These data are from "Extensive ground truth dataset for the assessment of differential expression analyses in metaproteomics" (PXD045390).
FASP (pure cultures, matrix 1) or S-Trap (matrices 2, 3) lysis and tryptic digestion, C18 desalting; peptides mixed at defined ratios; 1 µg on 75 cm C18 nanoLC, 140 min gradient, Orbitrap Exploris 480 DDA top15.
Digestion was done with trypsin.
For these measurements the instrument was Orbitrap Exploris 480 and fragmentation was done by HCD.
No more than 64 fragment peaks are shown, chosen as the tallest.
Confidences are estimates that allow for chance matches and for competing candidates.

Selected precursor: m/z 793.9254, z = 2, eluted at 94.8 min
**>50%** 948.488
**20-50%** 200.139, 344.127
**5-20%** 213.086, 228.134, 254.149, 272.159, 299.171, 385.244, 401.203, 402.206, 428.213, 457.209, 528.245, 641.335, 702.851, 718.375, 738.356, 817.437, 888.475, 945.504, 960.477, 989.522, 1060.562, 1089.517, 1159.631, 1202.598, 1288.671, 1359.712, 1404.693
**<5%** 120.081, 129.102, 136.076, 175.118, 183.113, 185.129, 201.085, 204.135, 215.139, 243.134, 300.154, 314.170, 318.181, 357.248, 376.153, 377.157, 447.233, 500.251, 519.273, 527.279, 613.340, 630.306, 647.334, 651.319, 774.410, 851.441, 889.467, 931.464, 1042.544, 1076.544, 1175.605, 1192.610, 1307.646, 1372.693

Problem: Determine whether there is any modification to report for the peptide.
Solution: Negative.

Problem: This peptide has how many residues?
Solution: It has 16 residues.

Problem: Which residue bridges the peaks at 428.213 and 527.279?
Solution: Observed difference: 99.066. Matching residue: valine (V). Residue mass: 99.068.

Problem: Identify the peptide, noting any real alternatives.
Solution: NIAEVATAVAQGDLSK, very strong

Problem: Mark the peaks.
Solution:
* 129.102 = y(1)-H2O
* 200.139 = a(2)
* 228.134 = b(2)
* 254.149 = int. VAT-H2O
* 272.159 = int. VAT
* 299.171 = b(3)
* 300.154 = int. AEV
* 314.170 = int. IAE
* 401.203 = int. EVAT
* 428.213 = b(4)
* 519.273 = y(5)
* 527.279 = b(5)
* 630.306 = y(6)-NH3
* 647.334 = y(6)
* 718.375 = y(7)
* 817.437 = y(8)
* 888.475 = y(9)
* 989.522 = y(10)
* 1042.544 = y(11)-H2O
* 1060.562 = y(11)
* 1159.631 = y(12)
* 1288.671 = y(13)
* 1359.712 = y(14)
Probably mixed in: LAPDMLPLSGQYQR (2+, m/z 794.91): y(1) 175.118, b(2) 185.129, b(5) 528.245, b(6) 641.335, y(5) 651.319, y(6) 738.356, y(8) 948.488, y(10) 1192.610, y(11) 1307.646, y(12) 1404.693